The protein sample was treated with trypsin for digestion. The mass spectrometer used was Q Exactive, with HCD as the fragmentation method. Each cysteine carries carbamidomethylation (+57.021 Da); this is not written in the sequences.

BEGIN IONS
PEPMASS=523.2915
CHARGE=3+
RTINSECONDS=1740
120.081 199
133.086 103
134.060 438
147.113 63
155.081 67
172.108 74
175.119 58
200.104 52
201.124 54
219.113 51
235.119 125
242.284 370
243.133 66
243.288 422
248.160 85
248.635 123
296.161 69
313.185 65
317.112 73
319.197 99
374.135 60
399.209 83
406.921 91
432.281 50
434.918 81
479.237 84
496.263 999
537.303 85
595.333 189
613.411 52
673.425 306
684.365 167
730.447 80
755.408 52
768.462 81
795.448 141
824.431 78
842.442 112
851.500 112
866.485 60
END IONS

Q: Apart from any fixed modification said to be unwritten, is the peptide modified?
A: No, none.

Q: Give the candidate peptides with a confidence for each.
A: QALLEFASLVPHSR
Confidence: very strong, 99%

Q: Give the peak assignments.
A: F immonium = 120.081; a(2) = 172.108; y(1) = 175.119; b(2) = 200.104; internal SL = 201.124; internal FA = 219.113; internal PH = 235.119; internal LE = 243.133; y(4)²⁺ = 248.635; b(3)-NH3 = 296.161; b(3) = 313.185; y(3) = 399.209; y(4)-NH3 = 479.237; y(4) = 496.263; b(5)-H2O = 537.303; y(5) = 595.333; b(6)-H2O = 684.365; b(7)-H2O = 755.408; y(7) = 795.448; b(8)-H2O = 842.442; y(8) = 866.485

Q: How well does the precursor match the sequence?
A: The theoretical m/z is 523.2912, which gives an error of +0.5 ppm.

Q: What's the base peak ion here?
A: Peak m/z 496.263 -> y(4): the last 4 residues (PHSR), charge 1+.